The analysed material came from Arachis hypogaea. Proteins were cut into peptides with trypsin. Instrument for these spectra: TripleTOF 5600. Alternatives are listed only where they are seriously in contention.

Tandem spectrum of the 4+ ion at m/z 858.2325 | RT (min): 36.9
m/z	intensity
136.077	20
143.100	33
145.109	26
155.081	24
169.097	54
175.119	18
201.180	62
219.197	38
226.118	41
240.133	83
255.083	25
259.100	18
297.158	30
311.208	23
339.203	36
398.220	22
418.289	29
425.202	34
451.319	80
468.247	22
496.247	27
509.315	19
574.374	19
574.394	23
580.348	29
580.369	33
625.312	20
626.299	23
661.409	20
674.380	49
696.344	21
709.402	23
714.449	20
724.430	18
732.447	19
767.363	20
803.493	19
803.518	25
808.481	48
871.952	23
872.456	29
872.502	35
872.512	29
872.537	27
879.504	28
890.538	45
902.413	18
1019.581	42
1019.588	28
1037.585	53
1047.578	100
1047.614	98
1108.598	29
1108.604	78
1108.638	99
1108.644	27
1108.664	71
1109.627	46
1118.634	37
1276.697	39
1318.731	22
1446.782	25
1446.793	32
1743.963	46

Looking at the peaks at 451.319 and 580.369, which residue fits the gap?
The observed gap, 129.050, agrees with the residue mass of glutamate (E), 129.043.

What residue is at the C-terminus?
Lysine, i.e. K.

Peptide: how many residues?
32 residues.

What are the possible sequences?
[iTRAQ8plex]-LGVSAASFAPAAVVAAPGAAGAAEAPAAVEEK[iTRAQ8plex] (prob. 0.99)

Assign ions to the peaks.
y1 +K[iTRAQ8plex] at 451.32 | y2 +E at 580.37 | y3 +E at 709.40 | y4 +V at 808.48 | y5 +A at 879.50 | y7 +PA at 1047.61 | y8 +A at 1118.63 | y10 +AE at 1318.73 | y12 +GA at 1446.78 | y16^2 at 871.95 | b1 +[iTRAQ8plex]-L at 418.29 | b3 +GV at 574.39 | b4 +S at 661.41 | b5 +A at 732.45 | b6 +A at 803.49 | b7 +S at 890.54 | b8 +F at 1037.59 | b9 +A at 1108.64 | b11 +PA at 1276.70 | b5-H2O at 714.45 | b7-H2O at 872.51 | b8-H2O at 1019.58 | internal APG at 226.12 | internal APA at 240.13 | internal AAPG at 297.16 | internal PAAV at 339.20 | internal PAAVE at 468.25 | y16^2 isotope at 872.46

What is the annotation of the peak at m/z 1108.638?
m/z: 1108.638 | Ion: b9 | Description: the first 9 residues (LGVSAASFA), charge 1+

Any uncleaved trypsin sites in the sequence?
No.

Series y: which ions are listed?
y1, y2, y3, y4, y5, y7, y8, y10, y12 and y16.

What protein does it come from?
Ribosomal protein L7/L12 C-terminal domain-containing protein (Ahy_B10g101663, A0A444X018), residues 167 to 198 (not unique: other genes encoding it, 1).